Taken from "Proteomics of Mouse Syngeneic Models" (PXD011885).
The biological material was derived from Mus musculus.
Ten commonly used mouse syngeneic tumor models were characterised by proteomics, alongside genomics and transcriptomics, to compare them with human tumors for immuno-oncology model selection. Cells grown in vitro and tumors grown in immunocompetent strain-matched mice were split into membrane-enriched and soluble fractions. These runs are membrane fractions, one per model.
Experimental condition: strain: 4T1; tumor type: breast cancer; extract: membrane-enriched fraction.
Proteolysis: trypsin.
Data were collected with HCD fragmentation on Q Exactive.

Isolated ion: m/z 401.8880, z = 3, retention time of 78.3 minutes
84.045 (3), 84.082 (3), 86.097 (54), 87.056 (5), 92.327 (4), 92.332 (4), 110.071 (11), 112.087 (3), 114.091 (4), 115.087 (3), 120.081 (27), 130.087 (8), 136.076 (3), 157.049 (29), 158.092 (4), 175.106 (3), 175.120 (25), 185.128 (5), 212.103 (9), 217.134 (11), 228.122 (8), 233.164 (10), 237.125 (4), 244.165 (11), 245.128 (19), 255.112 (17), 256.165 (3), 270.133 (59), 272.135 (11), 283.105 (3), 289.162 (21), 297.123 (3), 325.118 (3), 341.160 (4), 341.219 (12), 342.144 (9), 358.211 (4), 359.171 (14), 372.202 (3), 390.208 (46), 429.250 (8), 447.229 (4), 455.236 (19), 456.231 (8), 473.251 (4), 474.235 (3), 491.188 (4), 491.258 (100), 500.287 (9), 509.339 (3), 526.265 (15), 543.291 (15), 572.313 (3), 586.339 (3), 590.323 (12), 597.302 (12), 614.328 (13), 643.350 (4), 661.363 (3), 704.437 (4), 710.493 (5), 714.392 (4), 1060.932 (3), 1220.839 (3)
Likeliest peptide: NPFLAAVTTNR
Match probability: 99%
Modified residues: none | Calculated monoisotopic mass: 1202.6408 Da | Mass error: +1.2 ppm | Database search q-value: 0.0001
Peak assignments: 491.258 y(4), 86.097 L/I immonium, 390.208 y(3), 120.081 F immonium, 175.120 y(1), 289.162 y(2), 245.128 internal-PF, 543.291 b(5), 526.265 b(5)-NH3, 359.171 b(3), 614.328 b(6), 590.323 y(5), 597.302 b(6)-NH3, 272.135 y(2)-NH3, 217.134 internal-PF-CO, 500.287 internal-PFLAA, 212.103 b(2), 342.144 b(3)-NH3, 429.250 internal-PFLA, 87.056 a(1), 185.128 internal-LA, 341.160 b(3)-H2O, 358.211 internal-PFL, 473.251 y(4)-H2O, 714.392 y(7)-H2O, 643.350 y(6)-H2O, 158.092 y(1)-NH3, 237.125 y(4)-H2O^2, 112.087 R-NH3 immonium, 474.235 y(4)-NH3, 572.313 y(5)-H2O, 372.202 y(3)-H2O, 661.363 y(6), 256.165 internal-LAA